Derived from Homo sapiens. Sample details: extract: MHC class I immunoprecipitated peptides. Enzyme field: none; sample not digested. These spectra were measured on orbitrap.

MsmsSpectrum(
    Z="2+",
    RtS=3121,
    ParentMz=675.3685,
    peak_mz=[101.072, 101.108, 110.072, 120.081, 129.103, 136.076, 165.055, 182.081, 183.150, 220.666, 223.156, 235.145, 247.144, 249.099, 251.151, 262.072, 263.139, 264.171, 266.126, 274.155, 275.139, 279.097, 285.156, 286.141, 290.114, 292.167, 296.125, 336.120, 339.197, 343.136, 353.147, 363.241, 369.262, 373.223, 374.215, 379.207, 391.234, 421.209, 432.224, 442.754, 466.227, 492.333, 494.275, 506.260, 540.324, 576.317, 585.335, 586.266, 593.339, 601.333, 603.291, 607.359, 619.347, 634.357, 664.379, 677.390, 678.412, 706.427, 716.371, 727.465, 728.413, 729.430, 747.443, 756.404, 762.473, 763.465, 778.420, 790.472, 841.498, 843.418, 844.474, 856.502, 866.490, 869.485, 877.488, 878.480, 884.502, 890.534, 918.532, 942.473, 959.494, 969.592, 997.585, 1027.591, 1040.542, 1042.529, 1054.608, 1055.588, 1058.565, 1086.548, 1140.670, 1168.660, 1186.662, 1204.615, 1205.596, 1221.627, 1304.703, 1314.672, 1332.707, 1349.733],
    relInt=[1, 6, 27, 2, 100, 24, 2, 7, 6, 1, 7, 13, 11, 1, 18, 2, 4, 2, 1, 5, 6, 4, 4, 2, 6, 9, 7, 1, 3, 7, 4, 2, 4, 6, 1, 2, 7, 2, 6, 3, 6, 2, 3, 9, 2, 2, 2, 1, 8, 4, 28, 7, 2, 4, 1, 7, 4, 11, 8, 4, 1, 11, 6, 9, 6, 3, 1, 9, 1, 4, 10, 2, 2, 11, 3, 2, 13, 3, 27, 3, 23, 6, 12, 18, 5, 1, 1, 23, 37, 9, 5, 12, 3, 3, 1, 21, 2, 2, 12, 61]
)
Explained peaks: y1 (182.08); y2 (296.13); y3 (353.15); y4 (466.23); y5 (603.29); y6 (716.37); y7 (844.47); y8 (959.49); y9 (1058.57); y10 (1221.63); b2 (292.17); b3 (391.23); b4 (506.26); b5 (634.36); b6 (747.44); b7 (884.50); b7^2 (442.75); b8 (997.59); b9 (1054.61); b10 (1168.66); y2-17 (279.10); y3-17 (336.12); y5-17 (586.27); y8-17 (942.47); b2-18 (274.16); b2-17 (275.14); b3-18 (373.22); b6-18 (729.43); b7-18 (866.49); b10-17^2 (576.32); a1 (101.11); a2 (264.17); a3 (363.24); a7 (856.50); a8 (969.59); precursor (1349.73); int(IH-28) (223.16); int(YV-28) (235.15); int(IH) (251.15); int(YV) (263.14); int(IGN) (285.16); int(KIHI) (492.33); int(DKIH) (494.28); H immonium (110.07); Y immonium (136.08)
Best candidate: KYVDKIHIGNY (99%)
Modified residues: none; Calculated monoisotopic mass: 1348.7139 Da; Intensity explained: 54%; Taxon: Homo sapiens